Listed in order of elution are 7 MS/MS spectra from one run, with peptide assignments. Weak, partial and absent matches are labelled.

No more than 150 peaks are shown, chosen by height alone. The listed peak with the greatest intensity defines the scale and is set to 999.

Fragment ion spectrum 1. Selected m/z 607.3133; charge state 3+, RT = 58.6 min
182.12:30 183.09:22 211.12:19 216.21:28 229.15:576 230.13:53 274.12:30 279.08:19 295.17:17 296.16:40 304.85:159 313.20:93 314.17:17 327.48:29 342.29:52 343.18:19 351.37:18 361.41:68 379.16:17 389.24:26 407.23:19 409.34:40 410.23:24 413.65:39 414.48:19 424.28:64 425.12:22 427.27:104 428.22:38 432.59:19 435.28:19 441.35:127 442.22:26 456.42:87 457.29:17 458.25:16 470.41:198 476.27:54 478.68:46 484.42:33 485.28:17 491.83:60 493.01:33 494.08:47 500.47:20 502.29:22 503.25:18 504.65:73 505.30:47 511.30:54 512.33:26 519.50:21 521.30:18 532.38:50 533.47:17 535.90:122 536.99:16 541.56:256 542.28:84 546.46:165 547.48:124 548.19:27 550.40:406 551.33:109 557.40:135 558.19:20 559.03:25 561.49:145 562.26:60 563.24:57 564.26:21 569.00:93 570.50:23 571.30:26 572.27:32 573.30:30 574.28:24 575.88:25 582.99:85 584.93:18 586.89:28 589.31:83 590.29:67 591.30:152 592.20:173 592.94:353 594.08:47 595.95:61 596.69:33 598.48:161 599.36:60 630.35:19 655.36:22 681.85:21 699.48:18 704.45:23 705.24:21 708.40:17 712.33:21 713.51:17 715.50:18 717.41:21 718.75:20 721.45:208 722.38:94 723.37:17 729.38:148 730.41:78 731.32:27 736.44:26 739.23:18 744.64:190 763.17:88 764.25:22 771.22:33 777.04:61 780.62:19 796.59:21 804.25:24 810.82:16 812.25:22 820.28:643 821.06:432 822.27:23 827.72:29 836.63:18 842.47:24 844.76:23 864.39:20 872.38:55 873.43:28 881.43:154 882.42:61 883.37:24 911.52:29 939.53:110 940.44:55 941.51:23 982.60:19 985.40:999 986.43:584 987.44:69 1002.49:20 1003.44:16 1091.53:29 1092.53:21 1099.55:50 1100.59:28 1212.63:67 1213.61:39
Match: VNERVMPIC(cam)LPSKNY
P(correct): 99%
Lower-ranked matches: none found
Share of listed intensity explained: 30%
Stretches of unproven order: V1-M6, P7-I8
Fragment ions:
- 820.28: b14++
- 550.40: b9++
- 721.45: y6+
- 470.41: b8++
- 546.46: y9++
- 598.48: b5+ or b10-NH3++
- 304.85: y5++
- 881.43: y7+
- 591.30: y5-NH3+
- 729.38: b6+
- 441.35: y7++
- 939.53: b8+
- 722.38: y6+ 13C
- 763.17: b13++
- 1212.63: b10+
- 424.28: y3+
- 882.42: y7+ 13C
- 940.44: b8+ 13C
- 511.30: y4+
- 1099.55: b9+
- 296.16: y2+
- 1213.61: b10+ 13C
- 182.12: y1+
- 1091.53: y9+
- 1100.59: b9+ 13C
- 425.12: y3+ 13C
- 655.36: b11++
- 1092.53: y9+ 13C
- 712.33: b6-NH3+

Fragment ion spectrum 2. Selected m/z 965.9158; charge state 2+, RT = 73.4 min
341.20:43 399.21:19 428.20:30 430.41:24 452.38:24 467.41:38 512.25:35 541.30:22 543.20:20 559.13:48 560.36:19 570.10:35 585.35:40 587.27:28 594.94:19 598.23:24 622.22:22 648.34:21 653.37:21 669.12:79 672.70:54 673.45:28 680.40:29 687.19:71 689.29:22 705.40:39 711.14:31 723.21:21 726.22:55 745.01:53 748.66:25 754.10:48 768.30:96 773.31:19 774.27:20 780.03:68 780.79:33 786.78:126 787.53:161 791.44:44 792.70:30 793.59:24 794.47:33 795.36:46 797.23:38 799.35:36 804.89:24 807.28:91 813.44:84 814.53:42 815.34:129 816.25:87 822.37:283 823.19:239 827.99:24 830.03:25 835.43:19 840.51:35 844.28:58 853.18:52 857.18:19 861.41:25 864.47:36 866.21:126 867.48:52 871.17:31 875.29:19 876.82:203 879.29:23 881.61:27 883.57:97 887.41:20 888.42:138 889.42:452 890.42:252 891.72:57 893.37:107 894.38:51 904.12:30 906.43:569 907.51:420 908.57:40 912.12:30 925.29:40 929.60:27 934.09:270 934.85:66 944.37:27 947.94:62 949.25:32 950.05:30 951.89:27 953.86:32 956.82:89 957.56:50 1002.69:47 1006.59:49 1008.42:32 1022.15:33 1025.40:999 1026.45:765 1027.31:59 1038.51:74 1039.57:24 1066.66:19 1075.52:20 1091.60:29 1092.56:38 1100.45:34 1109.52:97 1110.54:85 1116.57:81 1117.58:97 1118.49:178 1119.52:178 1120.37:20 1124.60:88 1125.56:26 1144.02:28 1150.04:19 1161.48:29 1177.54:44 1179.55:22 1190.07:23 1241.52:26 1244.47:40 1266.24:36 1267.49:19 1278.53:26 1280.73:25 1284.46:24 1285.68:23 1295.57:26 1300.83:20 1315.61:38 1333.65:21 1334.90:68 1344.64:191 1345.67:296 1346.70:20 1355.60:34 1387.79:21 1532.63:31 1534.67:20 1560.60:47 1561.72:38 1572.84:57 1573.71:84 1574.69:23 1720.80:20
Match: LYNGQAC(cam)VPIQQC(cam)GC(cam)Y
P(correct): 90%
Lower-ranked matches: none found
Share of listed intensity explained: 42%
Stretches of unproven order: L1-A6, P9-I10, Q12-C13, G14-Y16
Fragment ions:
- 1025.40: y8+
- 1026.45: y8+ 13C
- 906.43: b8+
- 889.42: b8-NH3+
- 907.51: b8+ 13C
- 890.42: b8-NH3+ 13C
- 1344.64: a12+
- 888.42: b8-H2O+
- 815.34: y6+
- 807.28: b7+
- 956.82: prec-H2O++
- 1124.60: y9+
- 816.25: y6+ 13C
- 1116.57: b10+
- 687.19: y5+
- 1244.47: b11+
- 797.23: y6-H2O+
- 1008.42: y8-NH3+
- 1532.63: b13+
- 1125.56: y9+ 13C
- 1284.46: y10+
- 399.21: y3+

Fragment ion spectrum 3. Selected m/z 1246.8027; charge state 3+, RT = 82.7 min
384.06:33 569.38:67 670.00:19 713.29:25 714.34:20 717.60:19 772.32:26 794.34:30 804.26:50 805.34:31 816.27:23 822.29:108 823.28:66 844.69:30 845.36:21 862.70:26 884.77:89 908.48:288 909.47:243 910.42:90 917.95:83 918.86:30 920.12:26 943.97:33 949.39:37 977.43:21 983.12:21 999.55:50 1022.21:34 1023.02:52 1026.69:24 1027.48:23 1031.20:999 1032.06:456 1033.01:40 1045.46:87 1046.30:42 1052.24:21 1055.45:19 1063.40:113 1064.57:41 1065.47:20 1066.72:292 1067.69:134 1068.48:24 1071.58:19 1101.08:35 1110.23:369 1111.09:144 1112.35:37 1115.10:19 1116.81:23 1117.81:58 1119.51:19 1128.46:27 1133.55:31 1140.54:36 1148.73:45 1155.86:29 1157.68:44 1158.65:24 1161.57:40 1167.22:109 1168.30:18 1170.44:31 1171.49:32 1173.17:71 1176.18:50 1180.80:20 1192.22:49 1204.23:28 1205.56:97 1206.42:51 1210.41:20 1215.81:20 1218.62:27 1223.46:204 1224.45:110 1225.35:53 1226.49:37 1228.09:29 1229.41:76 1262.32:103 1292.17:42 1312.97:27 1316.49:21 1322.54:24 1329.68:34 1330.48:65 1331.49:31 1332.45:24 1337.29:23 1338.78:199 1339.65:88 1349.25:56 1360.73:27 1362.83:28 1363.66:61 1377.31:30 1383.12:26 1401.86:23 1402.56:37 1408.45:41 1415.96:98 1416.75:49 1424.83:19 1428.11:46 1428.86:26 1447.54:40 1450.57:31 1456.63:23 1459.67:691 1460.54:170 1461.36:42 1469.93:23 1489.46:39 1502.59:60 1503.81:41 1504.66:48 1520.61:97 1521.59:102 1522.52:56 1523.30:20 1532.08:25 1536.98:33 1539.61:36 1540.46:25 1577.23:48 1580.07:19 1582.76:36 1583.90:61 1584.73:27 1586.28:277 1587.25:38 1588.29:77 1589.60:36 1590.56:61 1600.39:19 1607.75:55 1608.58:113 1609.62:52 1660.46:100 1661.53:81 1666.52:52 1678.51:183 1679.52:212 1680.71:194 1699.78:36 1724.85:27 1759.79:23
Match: ELC(cam)GDSC(cam)PGSC(cam)PSLSAPEGC(cam)ESAC(cam)REGC(cam)VC(cam)DAGF
P(correct): 90%
Lower-ranked matches: none found
Share of listed intensity explained: 33%
Stretches of unproven order: E1-C7, P8-S10, P12-L14, P17-E18, G19-A23, R25-F34
Fragment ions:
- 1031.20: y18++
- 1110.23: y20++
- 1066.72: y19++
- 1679.52: b16+ 13C
- 1223.46: b11+
- 1338.78: y24++
- 1678.51: b16+
- 1063.40: b10+
- 1224.45: b11+ 13C
- 822.29: b7+
- 1521.59: b14+ 13C
- 1660.46: b16-H2O+ or y31-NH3++
- 1520.61: b14+
- 1045.46: b10-H2O+
- 917.95: y16++
- 823.28: b7+ 13C
- 1330.48: y11+
- 1607.75: b15+
- 1046.30: b10-H2O+ 13C
- 1064.57: b10+ 13C
- 1331.49: y11+ 13C
- 1170.44: y10+

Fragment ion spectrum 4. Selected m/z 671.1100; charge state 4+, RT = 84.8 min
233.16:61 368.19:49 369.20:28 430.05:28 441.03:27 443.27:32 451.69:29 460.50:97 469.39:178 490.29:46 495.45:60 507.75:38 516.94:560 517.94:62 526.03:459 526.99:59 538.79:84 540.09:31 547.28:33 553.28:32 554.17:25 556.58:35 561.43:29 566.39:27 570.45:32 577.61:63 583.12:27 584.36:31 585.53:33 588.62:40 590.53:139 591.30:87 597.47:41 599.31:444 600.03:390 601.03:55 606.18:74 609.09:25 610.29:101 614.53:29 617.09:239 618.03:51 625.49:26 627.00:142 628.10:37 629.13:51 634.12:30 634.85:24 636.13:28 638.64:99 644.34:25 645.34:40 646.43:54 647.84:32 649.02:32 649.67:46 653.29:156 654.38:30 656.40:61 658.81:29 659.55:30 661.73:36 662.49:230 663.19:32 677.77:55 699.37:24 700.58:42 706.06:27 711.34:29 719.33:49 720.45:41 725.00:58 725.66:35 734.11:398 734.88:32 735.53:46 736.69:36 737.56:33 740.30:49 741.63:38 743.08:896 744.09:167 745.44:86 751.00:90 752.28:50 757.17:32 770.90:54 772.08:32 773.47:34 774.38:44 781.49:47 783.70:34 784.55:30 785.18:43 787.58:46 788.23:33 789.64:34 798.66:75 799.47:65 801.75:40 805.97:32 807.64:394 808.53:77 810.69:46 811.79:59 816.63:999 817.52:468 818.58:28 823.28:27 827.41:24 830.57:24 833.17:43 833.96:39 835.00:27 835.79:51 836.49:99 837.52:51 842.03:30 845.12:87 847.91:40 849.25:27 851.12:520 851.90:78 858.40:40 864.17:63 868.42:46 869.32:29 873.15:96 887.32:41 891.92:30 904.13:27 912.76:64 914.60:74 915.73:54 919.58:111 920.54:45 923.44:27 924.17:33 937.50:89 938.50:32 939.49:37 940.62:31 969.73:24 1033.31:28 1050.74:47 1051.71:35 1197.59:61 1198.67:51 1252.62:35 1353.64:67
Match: QPKANPTVTLFPPSSEELQANKATL
P(correct): 70%
Lower-ranked matches: GQPKAAPSVTLFPPSSEELQANKATL (15%)
Fragment ions under the best match:
- 816.63: y15++
- 743.08: y14++
- 851.12: b24+++
- 526.03: b10++
- 599.31: b11++
- 734.11: y14-H2O++
- 807.64: y15-H2O++
- 617.09: y6+
- 469.39: b9++
- 590.53: b11-H2O++
- 919.58: b9-H2O+
- 836.49: b8+
- 873.15: y16++
- 937.50: b9+
- 745.44: y7+
- 233.16: y2+
- 1197.59: b11+
- 837.52: b8+ 13C
- 1198.67: b11+ 13C
- 618.03: y6+ 13C
- 858.40: y8+
- 938.50: b9+ 13C

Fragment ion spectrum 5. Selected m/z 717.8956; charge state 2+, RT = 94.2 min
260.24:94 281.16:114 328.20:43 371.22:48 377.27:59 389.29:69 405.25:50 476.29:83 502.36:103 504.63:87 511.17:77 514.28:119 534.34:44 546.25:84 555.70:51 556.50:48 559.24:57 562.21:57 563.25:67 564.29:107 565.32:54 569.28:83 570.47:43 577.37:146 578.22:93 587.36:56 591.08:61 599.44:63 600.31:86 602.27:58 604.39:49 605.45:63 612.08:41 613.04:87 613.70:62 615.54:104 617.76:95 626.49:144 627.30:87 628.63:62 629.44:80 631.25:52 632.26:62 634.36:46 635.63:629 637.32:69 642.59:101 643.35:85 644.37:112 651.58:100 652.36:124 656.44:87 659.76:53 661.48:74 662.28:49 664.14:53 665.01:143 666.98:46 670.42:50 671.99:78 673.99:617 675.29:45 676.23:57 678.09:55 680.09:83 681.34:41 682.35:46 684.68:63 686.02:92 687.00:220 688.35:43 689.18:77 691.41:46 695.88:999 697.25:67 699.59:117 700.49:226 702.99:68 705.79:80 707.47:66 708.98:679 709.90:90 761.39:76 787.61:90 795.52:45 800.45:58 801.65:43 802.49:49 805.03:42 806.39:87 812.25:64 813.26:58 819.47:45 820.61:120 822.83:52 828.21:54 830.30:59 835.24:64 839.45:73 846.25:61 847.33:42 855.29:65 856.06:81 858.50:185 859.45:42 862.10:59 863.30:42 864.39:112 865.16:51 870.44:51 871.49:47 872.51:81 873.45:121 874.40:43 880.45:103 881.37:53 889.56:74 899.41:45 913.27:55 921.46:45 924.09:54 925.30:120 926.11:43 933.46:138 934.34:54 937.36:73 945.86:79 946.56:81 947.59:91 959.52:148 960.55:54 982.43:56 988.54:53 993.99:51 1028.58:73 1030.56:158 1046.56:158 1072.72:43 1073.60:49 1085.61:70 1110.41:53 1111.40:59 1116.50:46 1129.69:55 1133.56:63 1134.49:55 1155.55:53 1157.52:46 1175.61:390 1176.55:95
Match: AYAVATGDALLEKL
P(correct): 99%
Lower-ranked matches: none found
Share of listed intensity explained: 22%
Stretches of unproven order: A1-A3, D8-A9, K13-L14
Fragment ions:
- 708.98: prec-H2O++
- 1175.61: b12+
- 858.50: y8+
- 1030.56: y10+
- 1046.56: b11+
- 959.52: y9+
- 577.37: b6+
- 933.46: b10+
- 615.54: y5+
- 502.36: y4+
- 1176.55: b12+ 13C
- 260.24: y2+
- 476.29: b5+
- 1028.58: b11-H2O+
- 389.29: y3+
- 377.27: a4+
- 559.24: b6-H2O+
- 1129.69: y11+
- 934.34: b10+ 13C
- 960.55: y9+ 13C
- 405.25: b4+
- 371.22: y3-H2O+
- 634.36: b7+
- 859.45: y8+ 13C

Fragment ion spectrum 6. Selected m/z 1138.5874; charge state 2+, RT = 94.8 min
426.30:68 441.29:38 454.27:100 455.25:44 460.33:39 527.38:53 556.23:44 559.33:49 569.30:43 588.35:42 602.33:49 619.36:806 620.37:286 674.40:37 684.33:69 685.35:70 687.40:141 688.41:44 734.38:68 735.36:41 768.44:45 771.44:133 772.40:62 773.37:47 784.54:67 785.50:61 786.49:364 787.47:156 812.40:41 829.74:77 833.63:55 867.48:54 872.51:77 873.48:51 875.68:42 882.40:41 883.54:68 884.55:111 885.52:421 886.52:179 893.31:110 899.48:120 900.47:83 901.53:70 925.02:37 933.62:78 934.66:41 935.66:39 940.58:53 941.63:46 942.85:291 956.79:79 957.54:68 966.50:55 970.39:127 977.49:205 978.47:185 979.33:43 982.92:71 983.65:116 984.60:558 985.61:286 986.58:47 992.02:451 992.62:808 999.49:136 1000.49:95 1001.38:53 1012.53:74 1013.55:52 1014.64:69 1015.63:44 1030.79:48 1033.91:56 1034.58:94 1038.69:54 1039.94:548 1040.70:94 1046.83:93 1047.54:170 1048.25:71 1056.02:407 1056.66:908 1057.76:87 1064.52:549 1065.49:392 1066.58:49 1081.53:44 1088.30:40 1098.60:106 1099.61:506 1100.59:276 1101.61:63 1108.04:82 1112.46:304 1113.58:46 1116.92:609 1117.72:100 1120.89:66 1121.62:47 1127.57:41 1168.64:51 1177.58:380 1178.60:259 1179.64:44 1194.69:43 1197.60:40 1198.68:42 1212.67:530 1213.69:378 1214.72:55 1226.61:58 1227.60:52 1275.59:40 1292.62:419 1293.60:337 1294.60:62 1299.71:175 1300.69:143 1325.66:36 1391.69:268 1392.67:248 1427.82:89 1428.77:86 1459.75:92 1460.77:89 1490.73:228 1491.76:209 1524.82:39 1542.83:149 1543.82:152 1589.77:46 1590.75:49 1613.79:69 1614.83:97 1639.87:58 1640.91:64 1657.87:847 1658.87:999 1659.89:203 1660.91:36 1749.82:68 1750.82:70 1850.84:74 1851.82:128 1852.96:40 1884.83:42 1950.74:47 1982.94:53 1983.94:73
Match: TPKVTC(cam)VVVDISKDDPEVQF
P(correct): 90%
Lower-ranked matches: none found
Share of listed intensity explained: 61%
Stretches of unproven order: T1-P2, K3-V4, P16-V18
Fragment ions:
- 1658.87: b15+ 13C
- 1657.87: b15+
- 619.36: y5+
- 984.60: b9+
- 1064.52: y9+
- 1039.94: y18++
- 1212.67: b11+
- 1099.61: b10+
- 992.02: b18++
- 885.52: b8+
- 1292.62: y11+
- 1056.02: b19++
- 1065.49: y9+ 13C
- 1177.58: y10+
- 1213.69: b11+ 13C
- 786.49: b7+
- 1293.60: y11+ 13C
- 985.61: b9+ 13C
- 620.37: y5+ 13C
- 1100.59: b10+ 13C
- 1391.69: y12+
- 1178.60: y10+ 13C
- 1392.67: y12+ 13C
- 1490.73: y13+
- 1491.76: y13+ 13C
- 977.49: y8+
- 886.52: b8+ 13C
- 1299.71: b12+
- 1047.54: y9-NH3+
- 787.47: b7+ 13C
- 1543.82: b14+ 13C
- 1542.83: b14+
- 1300.69: b12+ 13C
- 687.40: b6+
- 1427.82: b13+
- 1428.77: b13+ 13C
- 1850.84: y16+
- 1983.94: b18+ 13C
- 1750.82: y15+ 13C
- 734.38: y6+
- 1749.82: y15+
- 426.30: b4+
- 1640.91: b15-NH3+
- 1639.87: b15-H2O+
- 867.48: b8-H2O+
- 527.38: b5+
- 1982.94: b18+
- 602.33: y5-NH3+
- 1590.75: y14+ 13C
- 1589.77: y14+
- 768.44: b7-H2O+
- 688.41: b6+ 13C
- 1081.53: b10-H2O+
- 1194.69: b11-H2O+
- 735.36: y6+ 13C
- 1275.59: y11-NH3+
- 1524.82: b14-H2O+

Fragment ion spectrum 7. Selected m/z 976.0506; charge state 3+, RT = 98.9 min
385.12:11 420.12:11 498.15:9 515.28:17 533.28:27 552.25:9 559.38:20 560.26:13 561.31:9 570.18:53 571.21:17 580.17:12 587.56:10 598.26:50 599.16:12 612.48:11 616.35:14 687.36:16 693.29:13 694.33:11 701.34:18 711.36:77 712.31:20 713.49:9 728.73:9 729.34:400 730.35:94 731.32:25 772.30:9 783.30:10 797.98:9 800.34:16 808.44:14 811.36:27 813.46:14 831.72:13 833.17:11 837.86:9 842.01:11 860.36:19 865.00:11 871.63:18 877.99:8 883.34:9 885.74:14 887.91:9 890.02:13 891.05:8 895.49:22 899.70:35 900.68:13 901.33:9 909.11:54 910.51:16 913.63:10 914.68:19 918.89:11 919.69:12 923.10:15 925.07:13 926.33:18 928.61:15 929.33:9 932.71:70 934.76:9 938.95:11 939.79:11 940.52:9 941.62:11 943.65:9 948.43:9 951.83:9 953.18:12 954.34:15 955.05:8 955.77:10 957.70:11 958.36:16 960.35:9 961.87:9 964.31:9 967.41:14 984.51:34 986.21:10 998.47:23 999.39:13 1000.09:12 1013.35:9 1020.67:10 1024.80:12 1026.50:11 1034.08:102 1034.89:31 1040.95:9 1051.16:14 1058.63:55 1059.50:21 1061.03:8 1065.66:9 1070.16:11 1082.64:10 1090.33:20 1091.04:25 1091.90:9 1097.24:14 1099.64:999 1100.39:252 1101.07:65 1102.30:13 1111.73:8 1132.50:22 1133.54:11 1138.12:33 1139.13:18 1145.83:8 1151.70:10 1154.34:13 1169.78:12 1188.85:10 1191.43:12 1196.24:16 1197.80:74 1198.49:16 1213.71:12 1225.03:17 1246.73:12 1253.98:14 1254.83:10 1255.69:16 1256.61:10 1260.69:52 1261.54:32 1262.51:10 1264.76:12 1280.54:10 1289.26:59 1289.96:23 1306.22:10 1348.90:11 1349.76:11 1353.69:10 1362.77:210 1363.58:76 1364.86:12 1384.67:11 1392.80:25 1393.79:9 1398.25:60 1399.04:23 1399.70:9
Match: SC(cam)GDLPVPGGC(cam)GSEC(cam)HEGC(cam)VC(cam)DEGFAL
P(correct): 99%
Lower-ranked matches: none found
Share of listed intensity explained: 52%
Stretches of unproven order: S1-L5, P6-V7, P8-C11, G12-V20, C21-E23
Fragment ions:
- 1099.64: y20++
- 729.34: b7+
- 1100.39: b11+
- 1362.77: b25++
- 730.35: b7+ 13C
- 711.36: b7-H2O+
- 1197.80: y22++
- 1398.25: b26++
- 1289.26: b24++
- 1058.63: b20++
- 1260.69: b23++
- 533.28: b5+
- 811.36: y7+
- 712.31: b7-H2O+ 13C

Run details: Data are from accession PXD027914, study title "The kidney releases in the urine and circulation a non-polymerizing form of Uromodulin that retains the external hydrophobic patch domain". The sample was taken from Homo sapiens. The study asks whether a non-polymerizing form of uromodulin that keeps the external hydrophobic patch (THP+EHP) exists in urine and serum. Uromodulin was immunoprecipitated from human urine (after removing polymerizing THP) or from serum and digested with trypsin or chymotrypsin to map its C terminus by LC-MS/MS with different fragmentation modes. Protein digestion was performed with chymotrypsin. Peptide fragmentation: CID. Low-resolution MS/MS; allow 0.5 m/z on fragment masses.